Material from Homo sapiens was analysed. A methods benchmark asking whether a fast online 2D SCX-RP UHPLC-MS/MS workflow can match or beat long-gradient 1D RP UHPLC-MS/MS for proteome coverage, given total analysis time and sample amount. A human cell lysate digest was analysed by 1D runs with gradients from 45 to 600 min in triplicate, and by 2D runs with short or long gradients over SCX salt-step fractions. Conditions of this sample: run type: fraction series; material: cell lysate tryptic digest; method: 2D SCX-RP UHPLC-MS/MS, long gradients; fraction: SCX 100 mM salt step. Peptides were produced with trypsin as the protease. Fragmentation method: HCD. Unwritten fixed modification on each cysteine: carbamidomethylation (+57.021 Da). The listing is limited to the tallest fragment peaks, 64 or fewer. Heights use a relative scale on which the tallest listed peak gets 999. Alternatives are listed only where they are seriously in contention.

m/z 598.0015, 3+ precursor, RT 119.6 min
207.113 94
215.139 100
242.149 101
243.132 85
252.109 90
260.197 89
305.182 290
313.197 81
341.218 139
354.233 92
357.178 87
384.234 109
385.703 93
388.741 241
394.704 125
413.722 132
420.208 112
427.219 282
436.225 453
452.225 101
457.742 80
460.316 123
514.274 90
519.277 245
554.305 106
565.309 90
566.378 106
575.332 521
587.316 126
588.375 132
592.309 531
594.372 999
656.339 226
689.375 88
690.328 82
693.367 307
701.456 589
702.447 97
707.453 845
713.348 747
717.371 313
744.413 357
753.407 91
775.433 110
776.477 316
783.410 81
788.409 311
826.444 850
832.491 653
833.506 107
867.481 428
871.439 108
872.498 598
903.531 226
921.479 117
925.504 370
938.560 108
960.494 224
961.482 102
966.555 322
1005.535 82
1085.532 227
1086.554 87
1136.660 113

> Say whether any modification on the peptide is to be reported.
Yes, it is modified: carbamylation on the N-terminus.

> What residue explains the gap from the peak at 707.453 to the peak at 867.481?
The spacing comes out at 160.028. That corresponds to cysteine (C) with carbamidomethylation, residue mass 160.031.

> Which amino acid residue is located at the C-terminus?
Lysine (K)

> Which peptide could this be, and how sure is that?
1. [+43.0058]-LRAPIICVLGHVDTGK (confident)

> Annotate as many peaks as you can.
305.182 → y3
420.208 → y4
519.277 → y5
656.339 → y6
713.348 → y7
357.178 → y7 2+
826.444 → y8
413.722 → y8 2+
925.504 → y9
1085.532 → y10
313.197 → b2
384.234 → b3
594.372 → b5
707.453 → b6
354.233 → b6 2+
867.481 → b7
966.555 → b8
1136.660 → b10
744.413 → b13 2+
566.378 → a5
938.560 → a8
Further peaks fit a co-eluting peptide: HNSILQLDPSIPGVFR, 3+, precursor 598.33. Ions: b2 252.109, b4 452.225, b5 565.309, y5 575.332, b6 693.367, y8 872.498, b8 921.479